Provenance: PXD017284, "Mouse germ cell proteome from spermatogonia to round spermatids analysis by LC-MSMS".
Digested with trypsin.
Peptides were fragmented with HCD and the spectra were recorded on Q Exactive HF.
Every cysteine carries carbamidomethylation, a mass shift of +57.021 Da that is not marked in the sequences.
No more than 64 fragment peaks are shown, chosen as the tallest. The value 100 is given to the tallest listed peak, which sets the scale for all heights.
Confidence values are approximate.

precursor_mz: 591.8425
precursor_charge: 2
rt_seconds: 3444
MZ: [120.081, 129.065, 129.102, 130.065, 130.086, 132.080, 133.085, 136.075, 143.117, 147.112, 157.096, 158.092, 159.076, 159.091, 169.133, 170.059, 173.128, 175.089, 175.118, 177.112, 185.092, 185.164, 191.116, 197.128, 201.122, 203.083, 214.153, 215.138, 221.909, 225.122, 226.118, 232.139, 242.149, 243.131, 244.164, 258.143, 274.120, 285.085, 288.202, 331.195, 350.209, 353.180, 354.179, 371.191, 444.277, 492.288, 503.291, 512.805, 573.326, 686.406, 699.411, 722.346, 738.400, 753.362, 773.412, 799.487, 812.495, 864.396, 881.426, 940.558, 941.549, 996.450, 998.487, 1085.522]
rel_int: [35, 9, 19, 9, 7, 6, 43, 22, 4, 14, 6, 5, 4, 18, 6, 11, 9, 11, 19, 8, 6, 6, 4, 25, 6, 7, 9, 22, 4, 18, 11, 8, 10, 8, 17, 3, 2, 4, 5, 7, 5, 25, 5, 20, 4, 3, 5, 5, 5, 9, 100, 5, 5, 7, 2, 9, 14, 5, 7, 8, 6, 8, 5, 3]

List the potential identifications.
EIQIPVTNIR
Estimated confidence: 0.99

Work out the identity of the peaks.
y6 = 699.411, b3-H2O = 353.180, a2 = 215.138, b3 = 371.191, y1 = 175.118, b2-H2O = 225.122, y7 = 812.495, b2 = 243.131, y8 = 940.558, y4 = 503.291, y2 = 288.202, y6++ = 350.209, y1-NH3 = 158.092

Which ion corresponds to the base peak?
m/z 699.411 is assigned as y6, that is, the last 6 residues (PVTNIR), charge 1+.

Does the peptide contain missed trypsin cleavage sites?
Missed sites: 0.

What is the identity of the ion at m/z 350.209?
The identity of the m/z 350.209 peak is y6++: the last 6 residues (PVTNIR), charge 2+.

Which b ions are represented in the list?
b2 and b3.